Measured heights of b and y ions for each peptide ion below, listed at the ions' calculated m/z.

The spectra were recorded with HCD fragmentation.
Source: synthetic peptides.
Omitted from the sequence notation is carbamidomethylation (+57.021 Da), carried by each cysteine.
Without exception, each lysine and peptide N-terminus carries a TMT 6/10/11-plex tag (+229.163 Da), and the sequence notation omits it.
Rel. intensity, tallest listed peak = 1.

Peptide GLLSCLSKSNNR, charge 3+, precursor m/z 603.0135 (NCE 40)
mass 175.1190; height 1.00; ion y1,
mass 287.1917; height 0.54; ion b1,
mass 289.1619; height 0.33; ion y2,
mass 400.2757; height 1.00; ion b2,
mass 403.2048; height 0.10; ion y3,
mass 424.2510; height 0.05; ion y5²⁺,
mass 467.7670; height 0.10; ion y6²⁺,
mass 490.2368; height 0.23; ion y4,
mass 513.3598; height 0.74; ion b3,
mass 524.3090; height 0.10; ion y7²⁺,
mass 600.3918; height 0.64; ion b4,
mass 604.3244; height 0.05; ion y8²⁺,
mass 647.8404; height 0.21; ion y9²⁺,
mass 659.4019; height 0.18; ion b8²⁺,
mass 702.9179; height 0.08; ion b9²⁺,
mass 704.3824; height 0.31; ion y10²⁺,
mass 759.9393; height 0.15; ion b10²⁺,
mass 760.4225; height 0.82; ion b5,
mass 760.9244; height 0.10; ion y11²⁺,
mass 816.9608; height 0.62; ion b11²⁺,
mass 847.4948; height 0.10; ion y5,
mass 873.5065; height 0.28; ion b6,
mass 934.5267; height 0.21; ion y6,
mass 960.5386; height 0.23; ion b7,
mass 1047.6108; height 0.15; ion y7,
mass 1207.6415; height 0.13; ion y8,
mass 1294.6735; height 0.28; ion y9,
mass 1407.7576; height 0.05; ion y10

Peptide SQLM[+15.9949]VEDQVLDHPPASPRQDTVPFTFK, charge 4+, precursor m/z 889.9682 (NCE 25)
mass 376.2757; height 0.09; ion y1,
mass 434.7601; height 0.11; ion y5²⁺,
mass 558.3448; height 0.03; ion b3,
mass 639.6859; height 0.17; ion y15³⁺,
mass 685.3722; height 0.31; ion y16³⁺,
mass 705.3802; height 0.06; ion b4,
mass 761.4092; height 0.06; ion y18³⁺,
mass 804.4487; height 0.11; ion b5,
mass 820.9112; height 0.46; ion b12²⁺,
mass 830.4146; height 0.29; ion b20³⁺,
mass 837.1182; height 0.14; ion y20³⁺,
mass 868.5130; height 0.31; ion y5,
mass 875.4605; height 0.14; ion y21³⁺,
mass 897.1199; height 0.14; ion b22³⁺,
mass 910.4988; height 0.20; ion y14²⁺,
mass 933.4913; height 0.06; ion b6,
mass 959.0252; height 1.00; ion y15²⁺,
mass 996.9985; height 0.03; ion b16²⁺,
mass 1027.5547; height 0.14; ion y16²⁺,
mass 1048.5182; height 0.11; ion b7,
mass 1068.6292; height 0.14; ion y7,
mass 1085.0681; height 0.09; ion y17²⁺,
mass 1141.6102; height 0.09; ion y18²⁺,
mass 1176.5768; height 0.03; ion b8,
mass 1275.6453; height 0.06; ion b9,
mass 1345.1763; height 0.03; ion b22²⁺,
mass 1503.7562; height 0.11; ion b11

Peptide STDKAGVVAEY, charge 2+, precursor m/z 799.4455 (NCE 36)
mass 182.0812; height 0.04; ion y1,
mass 311.1237; height 0.01; ion y2,
mass 317.2022; height 0.05; ion b1,
mass 418.2499; height 0.03; ion b2,
mass 481.2896; height 0.10; ion b5²⁺,
mass 509.8003; height 0.57; ion b6²⁺,
mass 533.2769; height 0.39; ion b3,
mass 559.3345; height 1.00; ion b7²⁺,
mass 608.8687; height 0.81; ion b8²⁺,
mass 644.3873; height 0.52; ion b9²⁺,
mass 708.9086; height 0.39; ion b10²⁺,
mass 890.5347; height 0.03; ion b4,
mass 961.5718; height 0.10; ion b5,
mass 1018.5933; height 0.09; ion b6,
mass 1065.6141; height 0.11; ion y8,
mass 1117.6617; height 0.09; ion b7,
mass 1180.6411; height 0.02; ion y9,
mass 1216.7301; height 0.04; ion b8,
mass 1281.6888; height 0.02; ion y10,
mass 1287.7672; height 0.02; ion b9